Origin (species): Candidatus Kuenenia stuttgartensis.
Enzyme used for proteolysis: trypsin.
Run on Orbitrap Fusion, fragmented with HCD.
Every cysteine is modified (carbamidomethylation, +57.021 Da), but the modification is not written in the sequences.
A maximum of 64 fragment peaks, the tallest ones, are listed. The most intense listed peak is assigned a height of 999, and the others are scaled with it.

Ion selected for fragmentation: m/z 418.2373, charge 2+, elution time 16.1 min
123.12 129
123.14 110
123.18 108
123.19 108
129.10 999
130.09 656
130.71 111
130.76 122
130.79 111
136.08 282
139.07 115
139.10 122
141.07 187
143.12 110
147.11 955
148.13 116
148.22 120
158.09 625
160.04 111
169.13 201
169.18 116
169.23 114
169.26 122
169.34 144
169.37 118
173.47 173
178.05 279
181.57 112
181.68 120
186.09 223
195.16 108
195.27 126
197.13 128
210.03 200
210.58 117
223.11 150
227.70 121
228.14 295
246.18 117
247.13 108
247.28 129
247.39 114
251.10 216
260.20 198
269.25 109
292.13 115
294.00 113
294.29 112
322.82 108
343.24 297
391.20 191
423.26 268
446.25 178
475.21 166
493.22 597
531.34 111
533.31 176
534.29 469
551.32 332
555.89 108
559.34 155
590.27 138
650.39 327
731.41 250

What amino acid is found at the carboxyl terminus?
K (lysine).

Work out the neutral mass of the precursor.
Multiplying (m/z − 1.00728) by 2 gives a neutral mass of 834.460 Da.

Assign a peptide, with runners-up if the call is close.
NAVQYIK 99%

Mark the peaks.
- y1-H2O+, 129.10
- y1-NH3+, 130.09
- imm(Y), 136.08
- y1+, 147.11
- a2+, 158.09
- b2+, 186.09
- y2+, 260.20
- internal VQY, 391.20
- y3+, 423.26
- y4-H2O+, 533.31
- y4-NH3+, 534.29
- y4+, 551.32
- y5+, 650.39

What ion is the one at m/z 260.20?
The peak at m/z 260.20 comes from y2+, that is, the last 2 residues (IK), charge 1+.